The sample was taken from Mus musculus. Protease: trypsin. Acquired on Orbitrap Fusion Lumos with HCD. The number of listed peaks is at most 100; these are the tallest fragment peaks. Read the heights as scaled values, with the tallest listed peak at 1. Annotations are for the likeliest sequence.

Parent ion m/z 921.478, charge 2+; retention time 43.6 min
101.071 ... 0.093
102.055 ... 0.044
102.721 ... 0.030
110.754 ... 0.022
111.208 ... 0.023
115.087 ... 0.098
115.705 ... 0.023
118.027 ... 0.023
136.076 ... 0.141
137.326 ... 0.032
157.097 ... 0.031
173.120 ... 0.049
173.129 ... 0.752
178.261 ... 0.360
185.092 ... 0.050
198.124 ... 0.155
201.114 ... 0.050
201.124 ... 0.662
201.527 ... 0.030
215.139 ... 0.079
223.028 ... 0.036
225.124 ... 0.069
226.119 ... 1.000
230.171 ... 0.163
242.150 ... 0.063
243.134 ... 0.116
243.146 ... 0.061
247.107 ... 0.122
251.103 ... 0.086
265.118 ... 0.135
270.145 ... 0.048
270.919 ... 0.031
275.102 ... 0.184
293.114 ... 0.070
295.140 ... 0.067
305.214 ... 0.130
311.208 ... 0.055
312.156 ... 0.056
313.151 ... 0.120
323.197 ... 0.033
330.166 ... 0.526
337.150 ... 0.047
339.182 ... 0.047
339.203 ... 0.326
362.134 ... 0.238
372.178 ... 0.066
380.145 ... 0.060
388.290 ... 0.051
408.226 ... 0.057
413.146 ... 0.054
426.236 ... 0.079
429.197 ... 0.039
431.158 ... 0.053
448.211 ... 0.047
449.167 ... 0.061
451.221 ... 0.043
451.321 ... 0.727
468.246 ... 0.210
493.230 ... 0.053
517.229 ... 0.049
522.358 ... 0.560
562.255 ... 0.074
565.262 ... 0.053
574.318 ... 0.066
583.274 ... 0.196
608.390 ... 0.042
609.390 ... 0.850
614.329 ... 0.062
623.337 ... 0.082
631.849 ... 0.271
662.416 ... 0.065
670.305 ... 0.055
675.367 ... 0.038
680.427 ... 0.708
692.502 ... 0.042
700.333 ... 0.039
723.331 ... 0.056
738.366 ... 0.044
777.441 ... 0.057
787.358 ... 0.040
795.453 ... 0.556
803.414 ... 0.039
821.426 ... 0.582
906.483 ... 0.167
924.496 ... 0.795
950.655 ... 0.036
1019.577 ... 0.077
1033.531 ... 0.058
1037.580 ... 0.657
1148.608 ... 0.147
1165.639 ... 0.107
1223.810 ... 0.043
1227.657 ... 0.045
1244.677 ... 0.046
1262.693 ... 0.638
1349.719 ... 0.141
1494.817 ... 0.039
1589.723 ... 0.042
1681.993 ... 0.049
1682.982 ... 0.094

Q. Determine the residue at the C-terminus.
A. Lysine, i.e. K.

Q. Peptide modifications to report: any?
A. Yes; a TMTpro tag on K14.

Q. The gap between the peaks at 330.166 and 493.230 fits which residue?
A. Delta = 163.064; match: tyrosine (Y) (residue mass 163.063).

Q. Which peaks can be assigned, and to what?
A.
y1: 451.321
y2: 522.358
y3: 609.390
y4: 680.427
y5: 795.453
y6: 924.496
y7: 1037.580
y8: 1165.639
y9: 1262.693
y9++: 631.849
y10: 1349.719
y10++: 675.367
y12++: 821.426
b2: 201.124
b3: 330.166
b4: 493.230
y4-H2O: 662.416
y5-H2O: 777.441
y6-H2O: 906.483
y7-H2O: 1019.577
y8-NH3: 1148.608
y8-H2O++: 574.318
y9-H2O: 1244.677
y9-NH3++: 623.337
b3-H2O: 312.156
b5-H2O: 562.255
b7-H2O: 787.358
a2: 173.129
int. SP-CO: 157.097
int. SP: 185.092
int. PQ-CO: 198.124
int. IE-CO: 215.139
int. IE-H2O: 225.124
int. PQ: 226.119
int. QL: 242.150
int. IE: 243.134
int. YS: 251.103
int. EY-CO: 265.118
int. EY-H2O: 275.102
int. EY: 293.114
int. SPQ-H2O: 295.140
int. SPQ: 313.151
int. PQL: 339.203
int. EYS-H2O: 362.134
int. EYS: 380.145
int. SPQL: 426.236
int. LEDA: 429.197
int. PQLE: 468.246
int. PQLED: 583.274
Q immonium: 101.071
E immonium: 102.055
Y immonium: 136.076
whole tag: 305.214

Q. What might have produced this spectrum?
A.
- SIEYSPQLEDASAK(tmtpro) | confident